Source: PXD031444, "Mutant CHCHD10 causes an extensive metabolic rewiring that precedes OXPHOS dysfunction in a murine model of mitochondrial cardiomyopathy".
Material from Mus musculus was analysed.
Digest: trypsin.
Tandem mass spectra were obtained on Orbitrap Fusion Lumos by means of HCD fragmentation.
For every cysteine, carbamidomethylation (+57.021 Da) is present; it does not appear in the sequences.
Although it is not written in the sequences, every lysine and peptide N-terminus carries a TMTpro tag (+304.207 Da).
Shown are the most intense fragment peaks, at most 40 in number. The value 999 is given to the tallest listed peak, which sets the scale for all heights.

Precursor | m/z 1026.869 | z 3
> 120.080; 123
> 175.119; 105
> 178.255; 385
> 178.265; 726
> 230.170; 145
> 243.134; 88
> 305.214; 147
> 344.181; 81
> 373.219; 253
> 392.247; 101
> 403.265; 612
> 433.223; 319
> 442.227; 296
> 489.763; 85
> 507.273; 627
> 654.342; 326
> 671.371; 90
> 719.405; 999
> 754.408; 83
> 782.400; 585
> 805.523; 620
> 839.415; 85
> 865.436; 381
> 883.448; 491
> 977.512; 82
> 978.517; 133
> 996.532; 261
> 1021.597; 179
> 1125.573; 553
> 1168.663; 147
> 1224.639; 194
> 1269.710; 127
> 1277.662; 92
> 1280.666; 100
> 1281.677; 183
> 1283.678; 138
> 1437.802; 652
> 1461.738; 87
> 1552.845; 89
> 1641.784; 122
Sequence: SDFQTLEVTSNDPATFTDKPTR, firm, 99%
Theoretical neutral mass: 3077.5803 Da
Share of listed intensity explained: 75%
Backbone bonds with an ion: 15 of 21
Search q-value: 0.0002
Source protein: Platelet endothelial cell adhesion molecule (Pecam1, Q08481)
Species: Mus musculus
Precursor neutral mass: 3077.585 Da
Residues whose order the peaks leave open: T9-D12, P13-A14, T17-D18, P20-T21
Matched peaks: 120.080 F immonium; 175.119 y1+; 243.134 internal LE; 305.214 whole tag; 344.181 internal TLE; 373.219 y3+; 392.247 b1+; 403.265 y4++; 507.273 b2+; 654.342 b3+; 719.405 y10++; 754.408 a4+; 782.400 b4+; 805.523 y4+; 865.436 b5-H2O+; 883.448 b5+; 977.512 y15++; 978.517 b6-H2O+; 996.532 b6+; 1021.597 y6+; 1125.573 b7+; 1168.663 y7+; 1224.639 b8+; 1269.710 y8+; 1277.662 y20-H2O++; 1437.802 y10+; 1641.784 b12+